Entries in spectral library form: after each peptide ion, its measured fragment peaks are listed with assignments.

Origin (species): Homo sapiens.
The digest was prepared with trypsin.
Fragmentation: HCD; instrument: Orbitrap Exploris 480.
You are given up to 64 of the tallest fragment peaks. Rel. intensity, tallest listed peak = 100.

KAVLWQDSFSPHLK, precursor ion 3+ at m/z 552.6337
(937.464,11%)
(930.463,13%) y8
(869.445,10%)
(864.447,9%)
(856.462,22%)
(841.445,9%) b7
(816.422,20%)
(815.438,10%) y7
(799.379,23%)
(798.382,22%)
(771.417,9%)
(759.411,20%)
(757.396,43%)
(740.371,13%)
(737.360,9%)
(728.396,9%) y6
(700.310,27%)
(699.303,26%)
(687.375,14%)
(677.360,12%)
(669.355,9%)
(666.344,11%)
(646.346,9%)
(643.356,16%)
(623.829,9%)
(615.361,10%)
(609.296,12%)
(594.319,13%)
(581.338,10%) y5
(574.295,15%)
(568.260,19%)
(528.326,26%)
(494.308,32%) y4
(457.289,12%)
(445.250,9%)
(412.295,16%) b4
(346.182,13%)
(339.167,9%)
(324.145,49%)
(296.150,27%)
(251.151,10%)
(245.129,14%)
(244.165,21%)
(244.094,17%)
(235.119,13%)
(228.470,34%)
(228.134,11%)
(226.155,15%)
(217.133,13%)
(215.140,21%)
(200.140,15%) b2
(197.128,22%)
(185.165,21%)
(183.149,12%)
(175.119,25%)
(169.133,20%)
(159.091,37%) immonium W
(147.113,29%) y1
(143.117,11%)
(136.076,31%)
(130.086,16%) y1-NH3
(130.065,16%)
(129.102,100%) y1-H2O
(120.081,74%) immonium F
Match confidence: very strong, 99%

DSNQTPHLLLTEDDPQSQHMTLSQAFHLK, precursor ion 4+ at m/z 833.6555
(1454.689,7%)
(1326.623,12%)
(1312.685,18%) y11
(1276.650,7%) y22++
(1255.581,8%)
(1220.101,11%) y21++
(1175.622,20%) y10
(1163.563,16%) y20++
(1126.540,7%)
(1119.577,14%) b10
(1107.027,29%) y19++
(1098.516,7%) y19-NH3++
(1056.499,18%) y18++
(1048.480,7%)
(1047.497,8%) y18-H2O++
(1044.573,27%) y9
(1034.506,10%)
(1006.494,23%) b9
(997.499,7%)
(991.974,22%) y17++
(989.475,10%) b9-NH3
(988.490,6%) b9-H2O
(943.535,10%) y8
(934.462,15%) y16++
(923.454,8%)
(897.453,10%)
(893.413,13%) b8
(876.947,100%) y15++
(868.440,11%) y15-NH3++
(867.939,9%) y15-H2O++
(830.451,21%) y7
(804.416,7%)
(803.894,7%)
(767.393,7%)
(764.395,13%) y13++
(747.353,10%)
(656.846,7%) y11++
(615.362,9%) y5
(584.966,8%) y15+++
(578.268,8%) internal PQSQH
(574.372,8%) internal PHLLL
(546.213,8%) b5
(544.326,10%) y4
(461.286,7%) internal PHLL
(397.256,18%) y3
(348.203,7%) internal PHL
(334.136,10%)
(299.098,6%) b3-H2O
(260.197,8%) y2
(251.150,15%) internal HL
(243.109,11%) internal NQ
(235.119,23%) internal PH
(231.097,9%) internal TE
(226.119,14%) internal PQ
(203.102,10%) internal TE-CO
(203.066,23%) b2
(186.124,12%)
(185.056,6%) b2-H2O
(175.071,41%) a2
(157.061,7%)
(147.113,8%) y1
(130.050,12%)
(129.102,13%) y1-H2O
(120.081,11%) immonium F
Match confidence: very strong, 99%

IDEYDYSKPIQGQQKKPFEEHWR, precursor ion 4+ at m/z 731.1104
(1151.617,10%)
(1128.560,13%) y8
(1119.517,14%)
(1062.543,14%)
(1062.061,15%) y17++
(1038.513,11%)
(1018.533,13%) y16++
(1002.509,10%)
(1000.461,71%) y7
(979.431,12%)
(976.444,31%)
(954.494,75%) y15++
(936.780,21%) y22+++
(923.424,41%)
(922.923,28%)
(908.528,10%)
(898.442,16%) y21+++
(890.922,18%)
(857.458,15%)
(855.765,11%)
(855.453,40%)
(849.423,11%) y13++
(827.486,13%)
(801.413,17%) y19+++ 13C
(801.071,10%) y19+++
(727.347,13%)
(725.341,21%)
(724.664,23%)
(723.368,10%)
(722.851,12%)
(722.354,11%)
(715.619,13%)
(715.372,17%)
(711.357,11%)
(699.361,11%)
(698.060,21%)
(697.727,15%)
(687.341,57%)
(667.843,12%)
(659.331,11%)
(648.320,13%)
(618.301,11%)
(560.314,10%)
(358.159,13%) b3
(344.192,22%)
(272.171,22%)
(245.076,17%)
(239.114,39%)
(229.118,33%) b2
(228.484,18%)
(228.451,13%)
(217.081,15%)
(216.133,36%)
(211.144,15%)
(201.123,34%) a2
(186.088,13%)
(185.164,11%)
(183.149,15%)
(175.119,22%) y1
(173.128,31%)
(147.113,19%)
(136.076,42%) immonium Y
(129.102,100%)
(120.080,17%) immonium F
Match confidence: very strong, 99%

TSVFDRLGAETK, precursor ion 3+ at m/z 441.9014
(1036.536,6%) y9
(975.491,4%)
(965.548,6%)
(934.471,5%)
(890.459,4%)
(889.475,4%) y8
(888.455,8%)
(868.498,6%)
(860.467,4%)
(821.387,7%)
(819.441,5%) b7
(790.380,5%)
(789.392,9%)
(739.447,7%)
(738.452,4%)
(706.359,22%) b6
(705.355,19%)
(697.391,4%)
(647.384,5%)
(625.364,8%)
(611.816,9%)
(591.329,5%)
(568.309,14%) y10++
(545.292,9%)
(544.964,5%)
(540.796,5%)
(531.787,10%)
(523.270,10%)
(518.774,23%) y9++
(501.304,4%)
(488.309,7%)
(483.278,16%)
(482.780,7%)
(479.264,12%)
(417.733,4%)
(413.262,31%)
(375.224,6%)
(366.179,16%)
(357.214,10%)
(342.130,6%)
(340.185,10%)
(260.197,41%)
(251.151,10%)
(248.161,19%) y2
(242.187,5%)
(235.119,4%)
(230.150,5%) y2-H2O
(229.118,5%)
(228.464,15%)
(227.104,10%)
(201.124,7%)
(199.108,10%)
(197.165,10%)
(189.087,8%) b2
(185.093,5%)
(175.120,14%)
(166.061,5%)
(161.092,17%) a2
(159.113,12%)
(147.113,58%) y1
(136.076,12%)
(130.086,38%) y1-NH3
(129.102,100%) y1-H2O
(120.081,24%) immonium F
Match confidence: very strong, 99%